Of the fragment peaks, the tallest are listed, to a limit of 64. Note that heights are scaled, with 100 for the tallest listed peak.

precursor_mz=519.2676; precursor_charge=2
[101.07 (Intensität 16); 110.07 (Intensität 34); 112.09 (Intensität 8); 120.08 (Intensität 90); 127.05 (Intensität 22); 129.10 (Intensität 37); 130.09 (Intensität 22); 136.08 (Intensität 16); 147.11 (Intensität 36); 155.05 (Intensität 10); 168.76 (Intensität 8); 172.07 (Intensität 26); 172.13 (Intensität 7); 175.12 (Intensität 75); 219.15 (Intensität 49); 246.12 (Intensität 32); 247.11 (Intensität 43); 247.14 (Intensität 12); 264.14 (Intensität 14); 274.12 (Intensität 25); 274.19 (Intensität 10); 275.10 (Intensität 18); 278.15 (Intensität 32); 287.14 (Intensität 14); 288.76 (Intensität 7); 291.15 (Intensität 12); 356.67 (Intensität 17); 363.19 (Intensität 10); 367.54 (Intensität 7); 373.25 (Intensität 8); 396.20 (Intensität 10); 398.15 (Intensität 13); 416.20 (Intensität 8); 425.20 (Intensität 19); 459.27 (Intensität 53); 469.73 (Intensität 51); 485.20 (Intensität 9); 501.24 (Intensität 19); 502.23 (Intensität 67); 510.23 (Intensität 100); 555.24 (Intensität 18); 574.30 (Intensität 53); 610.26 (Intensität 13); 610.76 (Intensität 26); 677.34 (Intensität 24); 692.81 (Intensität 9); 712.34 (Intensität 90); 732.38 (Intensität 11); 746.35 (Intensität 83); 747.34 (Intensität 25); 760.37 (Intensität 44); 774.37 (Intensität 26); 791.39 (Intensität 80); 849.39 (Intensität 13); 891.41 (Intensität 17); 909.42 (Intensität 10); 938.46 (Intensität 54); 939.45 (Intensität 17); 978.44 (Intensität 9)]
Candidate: VFNGRGEMK
How sure: 0.99
Modifications: none; Molecular formula: C44H72N14O13S; Monoisotopic mass: 1036.5124 Da; Cleavages seen: 5 of 8; Protein match: Dimethyl sulfoxide reductase DmsA (DEACI_1722, A0A8S0WHC7); Organism: Acididesulfobacillus acetoxydans; Measured neutral mass: 1036.521 Da
Labelled peaks:
147.11 y1+
278.15 y2+
677.34 y6+
791.39 y7+
396.20 y7++
938.46 y8+
469.73 y8++
247.14 b2+
760.37 b7+
891.41 b8+
129.10 y1-H2O+
130.09 y1-NH3+
774.37 y7-NH3+
219.15 a2+
732.38 a7+
112.09 imm R-NH3
120.08 imm F

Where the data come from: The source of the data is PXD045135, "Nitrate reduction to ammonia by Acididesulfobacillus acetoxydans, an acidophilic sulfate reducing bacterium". Sample from Acididesulfobacillus acetoxydans. Experimental condition: strain: DSM 29876; material: cells; medium: anoxic basal medium with glycerol and yeast extract; time: mid-exponential phase; treatment: nitrate as electron acceptor (20 mM nitrate). Digested with trypsin. Instrument: Orbitrap Exploris 480, HCD.